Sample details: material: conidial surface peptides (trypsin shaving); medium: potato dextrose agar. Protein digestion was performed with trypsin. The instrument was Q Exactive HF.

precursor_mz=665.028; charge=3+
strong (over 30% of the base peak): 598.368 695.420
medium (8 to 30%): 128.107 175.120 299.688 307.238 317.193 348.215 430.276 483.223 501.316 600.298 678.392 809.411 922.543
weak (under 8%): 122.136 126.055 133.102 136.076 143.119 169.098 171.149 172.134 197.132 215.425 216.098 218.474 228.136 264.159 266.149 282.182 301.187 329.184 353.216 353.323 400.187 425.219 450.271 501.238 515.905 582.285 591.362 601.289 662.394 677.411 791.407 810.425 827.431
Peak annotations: none
Likeliest peptide: unknown
Observed mass: 1992.062 Da